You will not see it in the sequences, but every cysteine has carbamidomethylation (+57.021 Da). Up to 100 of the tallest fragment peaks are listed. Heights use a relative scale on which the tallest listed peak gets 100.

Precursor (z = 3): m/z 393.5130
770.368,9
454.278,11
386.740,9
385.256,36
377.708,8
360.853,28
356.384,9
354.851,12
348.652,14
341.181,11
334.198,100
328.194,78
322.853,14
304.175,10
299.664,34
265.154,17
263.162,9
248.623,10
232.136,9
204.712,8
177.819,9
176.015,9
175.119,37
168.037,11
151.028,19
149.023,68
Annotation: {"175.12": "y1", "265.15": "b4-H3PO4++", "304.18": "b2", "348.65": "b5-H3PO4++", "360.85": "prec-H3PO4+++", "385.26": "y3", "454.28": "y4-H3PO4"}
Rank 1: RFS[Phospho]RS[Phospho]PIR 0.99
PTMs: phosphorylation on S3 and phosphorylation on S5; Elemental formula: C44H77N17O17P2; Calculated mass: 1177.5159 Da; Precursor error: +1.1 ppm; Intensity explained: 26%; Organism: Homo sapiens; Measured neutral mass: 1177.517 Da; Order taken from the database: R1-F2, S3-S5, P6-I7

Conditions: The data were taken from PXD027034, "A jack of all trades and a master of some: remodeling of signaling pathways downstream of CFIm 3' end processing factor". The biological source of the sample is Homo sapiens. The sample: material: cultured cells (cell line). Instrument | Q Exactive HF.